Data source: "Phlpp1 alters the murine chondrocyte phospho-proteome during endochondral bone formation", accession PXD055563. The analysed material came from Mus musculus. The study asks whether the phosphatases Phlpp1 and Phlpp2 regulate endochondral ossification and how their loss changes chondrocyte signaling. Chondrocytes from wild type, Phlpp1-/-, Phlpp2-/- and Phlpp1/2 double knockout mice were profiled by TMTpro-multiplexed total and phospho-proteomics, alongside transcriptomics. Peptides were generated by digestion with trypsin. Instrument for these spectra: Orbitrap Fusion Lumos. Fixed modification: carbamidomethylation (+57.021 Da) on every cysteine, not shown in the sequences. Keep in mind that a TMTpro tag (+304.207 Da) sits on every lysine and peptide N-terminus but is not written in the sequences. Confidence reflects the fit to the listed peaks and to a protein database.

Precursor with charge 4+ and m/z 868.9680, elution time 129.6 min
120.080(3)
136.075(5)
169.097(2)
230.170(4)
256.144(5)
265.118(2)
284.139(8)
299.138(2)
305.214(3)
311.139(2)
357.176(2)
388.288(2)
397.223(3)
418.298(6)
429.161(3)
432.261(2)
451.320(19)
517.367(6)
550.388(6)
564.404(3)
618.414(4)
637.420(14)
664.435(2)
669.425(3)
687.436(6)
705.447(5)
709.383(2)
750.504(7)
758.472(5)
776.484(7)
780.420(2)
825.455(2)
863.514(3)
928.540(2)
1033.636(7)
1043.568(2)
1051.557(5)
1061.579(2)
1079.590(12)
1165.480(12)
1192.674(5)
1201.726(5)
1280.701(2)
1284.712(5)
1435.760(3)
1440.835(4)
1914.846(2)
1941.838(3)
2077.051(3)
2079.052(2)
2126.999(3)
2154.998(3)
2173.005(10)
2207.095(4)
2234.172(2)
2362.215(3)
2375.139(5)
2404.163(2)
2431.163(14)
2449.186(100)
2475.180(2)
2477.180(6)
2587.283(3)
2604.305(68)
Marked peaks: y(1) = 451.320 | y(2) = 550.388 | y(3) = 637.420 | y(4) = 750.504 | y(6) = 1033.636 | y(8) = 1201.726 | b(1) = 418.298 | b(2) = 517.367 | b(3) = 618.414 | b(4) = 705.447 | b(5) = 776.484 | b(6) = 863.514 | b(8) = 1079.590 | b(9) = 1192.674 | b(11) = 1435.760 | b(4)-H2O = 687.436 | b(5)-H2O = 758.472 | b(8)-H2O = 1061.579 | int DLQ = 357.176 | int PWL = 397.223 | imm. F = 120.080 | imm. Y = 136.075 | whole tag = 305.214
Ranking:
1. IVTSASTDLQDYTYYFVPAPWLSVK [firm, 99%]
PTMs: only the fixed ones
Elemental formula: C152[13C]14H248N30[15N]4O46
Theoretical neutral mass: 3471.8463 Da
Error: -1.0 ppm
Cleavages seen: 15 of 24
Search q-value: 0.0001
Species: Mus musculus
Residues whose order the peaks leave open: T7-D8, Q10-D11, Y12-V17, P18-A19, P20-W21